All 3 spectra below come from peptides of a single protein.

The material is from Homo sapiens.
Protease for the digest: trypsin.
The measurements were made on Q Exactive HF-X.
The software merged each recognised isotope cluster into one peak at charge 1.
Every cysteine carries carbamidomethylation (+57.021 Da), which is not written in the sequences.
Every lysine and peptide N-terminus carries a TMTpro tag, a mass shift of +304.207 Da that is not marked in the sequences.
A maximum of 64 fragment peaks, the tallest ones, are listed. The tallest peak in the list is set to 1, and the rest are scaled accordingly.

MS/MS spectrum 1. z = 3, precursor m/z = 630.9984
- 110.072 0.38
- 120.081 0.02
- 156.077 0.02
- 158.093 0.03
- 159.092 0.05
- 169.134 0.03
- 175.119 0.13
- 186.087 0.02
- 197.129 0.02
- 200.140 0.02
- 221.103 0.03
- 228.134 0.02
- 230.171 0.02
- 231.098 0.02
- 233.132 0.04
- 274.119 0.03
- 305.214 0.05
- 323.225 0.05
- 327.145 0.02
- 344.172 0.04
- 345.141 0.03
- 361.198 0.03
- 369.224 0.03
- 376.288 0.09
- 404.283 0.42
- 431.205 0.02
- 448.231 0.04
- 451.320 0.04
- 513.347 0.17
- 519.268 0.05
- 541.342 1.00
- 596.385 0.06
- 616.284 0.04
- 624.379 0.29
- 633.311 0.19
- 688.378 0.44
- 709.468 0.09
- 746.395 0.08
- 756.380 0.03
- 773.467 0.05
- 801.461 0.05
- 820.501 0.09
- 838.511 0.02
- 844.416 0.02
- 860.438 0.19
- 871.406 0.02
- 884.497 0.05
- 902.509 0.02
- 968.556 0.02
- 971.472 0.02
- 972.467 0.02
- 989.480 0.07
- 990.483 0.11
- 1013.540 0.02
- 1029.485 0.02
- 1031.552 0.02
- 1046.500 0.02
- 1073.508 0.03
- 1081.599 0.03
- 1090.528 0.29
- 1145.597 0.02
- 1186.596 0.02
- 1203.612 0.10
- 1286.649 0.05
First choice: VHM[+15.9949]ITENINASWR
Confidence: almost certain
Ions assigned:
541.34  b2
688.38  b3
404.28  b1
110.07  imm(H)
624.38  b3-CH4SO
1090.53  y9
860.44  y7
633.31  y5
513.35  a2
175.12  y1
1203.61  y10
376.29  a1
746.40  y6
989.48  y8
519.27  y4
773.47  a4
305.21  intact tag
884.50  b5-H2O
159.09  imm(W)
1286.65  y11-CH4SO
801.46  b4
344.17  y2-NH3
448.23  y3
616.28  y5-NH3
1073.51  y9-NH3
361.20  y2
1081.60  b7-CH4SO
345.14  int TEN
274.12  int SW
158.09  y1-NH3
231.10  int TE
200.14  int NI-CO
431.21  y3-NH3
228.13  int NI
902.51  b5
1186.60  y10-NH3
838.51  b5-CH4SO
1145.60  b7
1013.54  b6-H2O
1031.55  b6
186.09  int NA
971.47  y8-H2O

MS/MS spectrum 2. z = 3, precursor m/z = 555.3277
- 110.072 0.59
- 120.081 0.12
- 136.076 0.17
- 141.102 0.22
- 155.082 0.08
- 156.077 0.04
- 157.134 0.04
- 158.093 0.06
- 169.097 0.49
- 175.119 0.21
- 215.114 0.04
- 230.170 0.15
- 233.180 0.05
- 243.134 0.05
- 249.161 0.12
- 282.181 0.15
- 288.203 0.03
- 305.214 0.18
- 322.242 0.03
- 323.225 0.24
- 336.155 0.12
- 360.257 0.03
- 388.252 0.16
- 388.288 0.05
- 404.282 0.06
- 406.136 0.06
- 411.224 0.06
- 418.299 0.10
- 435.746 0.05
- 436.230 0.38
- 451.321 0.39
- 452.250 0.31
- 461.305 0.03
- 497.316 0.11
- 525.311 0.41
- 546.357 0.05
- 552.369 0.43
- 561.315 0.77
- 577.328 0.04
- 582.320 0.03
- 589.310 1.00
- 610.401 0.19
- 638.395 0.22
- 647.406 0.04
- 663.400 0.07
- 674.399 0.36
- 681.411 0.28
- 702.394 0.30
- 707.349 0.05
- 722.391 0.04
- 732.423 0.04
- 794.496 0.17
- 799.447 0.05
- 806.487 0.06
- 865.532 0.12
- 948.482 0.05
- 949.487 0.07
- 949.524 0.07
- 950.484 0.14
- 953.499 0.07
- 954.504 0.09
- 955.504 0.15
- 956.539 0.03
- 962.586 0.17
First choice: M[+15.9949]HLPALETK
Confidence: almost certain
Ions assigned:
589.31  b2
561.32  a2
110.07  imm(H)
169.10  int PA
552.37  y2
525.31  b2-CH4SO
451.32  y1
674.40  a3
452.25  b1
702.39  b3
681.41  y3
638.40  b3-CH4SO
141.10  int PA-CO
305.21  intact tag
794.50  y4
962.59  y6
282.18  int LPA
865.53  y5
663.40  y3-H2O
411.22  int PALE
806.49  b5-CH4SO
799.45  b4
435.75  b5++
243.13  int LE

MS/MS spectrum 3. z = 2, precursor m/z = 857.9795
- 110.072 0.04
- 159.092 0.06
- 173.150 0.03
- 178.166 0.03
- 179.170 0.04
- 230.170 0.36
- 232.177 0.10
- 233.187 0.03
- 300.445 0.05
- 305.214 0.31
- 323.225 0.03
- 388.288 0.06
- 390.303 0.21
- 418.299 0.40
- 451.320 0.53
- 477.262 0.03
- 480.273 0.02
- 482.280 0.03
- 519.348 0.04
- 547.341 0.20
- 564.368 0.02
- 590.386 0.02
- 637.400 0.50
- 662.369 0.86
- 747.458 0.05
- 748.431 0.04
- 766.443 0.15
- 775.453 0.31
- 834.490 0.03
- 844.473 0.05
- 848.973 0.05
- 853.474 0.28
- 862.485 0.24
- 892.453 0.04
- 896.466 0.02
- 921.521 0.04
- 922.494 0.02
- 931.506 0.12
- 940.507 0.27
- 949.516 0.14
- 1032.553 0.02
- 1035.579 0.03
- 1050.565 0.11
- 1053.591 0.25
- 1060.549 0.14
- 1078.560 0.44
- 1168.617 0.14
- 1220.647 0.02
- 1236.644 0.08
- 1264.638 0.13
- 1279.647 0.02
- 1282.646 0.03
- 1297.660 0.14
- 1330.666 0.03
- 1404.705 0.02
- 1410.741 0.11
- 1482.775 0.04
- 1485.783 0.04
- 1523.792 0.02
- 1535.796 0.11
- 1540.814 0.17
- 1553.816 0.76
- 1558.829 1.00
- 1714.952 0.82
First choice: LEDLSSEWK
Confidence: almost certain
Ions assigned:
662.37  b3
1714.95  parent
451.32  y1
637.40  y2
1078.56  b7
418.30  b1
775.45  b4
305.21  intact tag
853.47  y4
940.51  y5
1053.59  y6
862.49  b5
390.30  a1
547.34  b2
766.44  y3
949.52  b6
1297.66  y8
1060.55  b7-H2O
1168.62  y7
1264.64  b8
931.51  b6-H2O
1050.57  a7
1236.64  a8
159.09  imm(W)
848.97  parent-H2O++
747.46  a4
844.47  b5-H2O
519.35  a2
748.43  y3-H2O
921.52  a6
834.49  a5
1035.58  y6-H2O
1279.65  y8-H2O
922.49  y5-H2O

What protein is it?
Dystrophin (DMD, P11532).